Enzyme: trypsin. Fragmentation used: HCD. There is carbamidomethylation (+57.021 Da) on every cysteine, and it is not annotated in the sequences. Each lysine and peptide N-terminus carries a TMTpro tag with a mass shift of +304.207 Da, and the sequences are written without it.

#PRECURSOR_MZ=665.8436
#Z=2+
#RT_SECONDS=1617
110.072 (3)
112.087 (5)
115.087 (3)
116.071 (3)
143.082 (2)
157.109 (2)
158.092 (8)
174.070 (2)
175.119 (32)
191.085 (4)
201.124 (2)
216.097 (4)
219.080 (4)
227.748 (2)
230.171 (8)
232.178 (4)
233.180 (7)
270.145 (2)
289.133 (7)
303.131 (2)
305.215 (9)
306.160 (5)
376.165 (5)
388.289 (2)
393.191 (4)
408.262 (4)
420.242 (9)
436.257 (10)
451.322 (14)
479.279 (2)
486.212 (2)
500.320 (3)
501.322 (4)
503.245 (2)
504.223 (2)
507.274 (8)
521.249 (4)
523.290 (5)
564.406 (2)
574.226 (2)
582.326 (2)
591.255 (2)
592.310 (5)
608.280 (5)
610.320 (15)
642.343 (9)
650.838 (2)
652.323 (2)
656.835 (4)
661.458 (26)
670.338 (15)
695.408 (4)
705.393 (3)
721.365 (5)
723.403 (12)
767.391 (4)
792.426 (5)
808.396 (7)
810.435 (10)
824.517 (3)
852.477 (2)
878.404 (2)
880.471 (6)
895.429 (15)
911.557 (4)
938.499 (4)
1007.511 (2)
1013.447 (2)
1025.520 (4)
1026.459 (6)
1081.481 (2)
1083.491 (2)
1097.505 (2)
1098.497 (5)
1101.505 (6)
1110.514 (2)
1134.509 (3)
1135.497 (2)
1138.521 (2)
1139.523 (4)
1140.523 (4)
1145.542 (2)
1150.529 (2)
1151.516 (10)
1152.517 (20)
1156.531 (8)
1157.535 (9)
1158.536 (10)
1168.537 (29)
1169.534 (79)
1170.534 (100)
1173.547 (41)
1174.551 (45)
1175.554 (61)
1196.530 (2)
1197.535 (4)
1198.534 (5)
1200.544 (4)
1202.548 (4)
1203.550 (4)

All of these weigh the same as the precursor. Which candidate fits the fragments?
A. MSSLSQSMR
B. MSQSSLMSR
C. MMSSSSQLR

A fits best. The matched b and y ions number 15 for A, 7 for B and 3 for C.

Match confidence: 99%
Peak labels: 175.12 = y1, 610.32 = b3, 895.43 = y8, 723.40 = b4, 810.44 = b5, 436.26 = b1, 305.22 = intact tag, 158.09 = y1-NH3, 289.13 = y2-NH3, 808.40 = y7, 792.43 = b5-H2O, 592.31 = b3-H2O, 523.29 = b2, 306.16 = y2, 608.28 = y5, 721.37 = y6, 376.17 = y3-NH3, 112.09 = imm. R-NH3, 408.26 = a1, 938.50 = b6, 393.19 = y3, 521.25 = y4, 656.84 = precursor-H2O++, 1025.52 = b7, 695.41 = a4, 705.39 = b4-H2O, 591.26 = y5-NH3, 303.13 = internal SQS, 1007.51 = b7-H2O, 157.11 = y1-H2O, 582.33 = a3, 878.40 = y8-NH3, 504.22 = y4-NH3, 503.25 = y4-H2O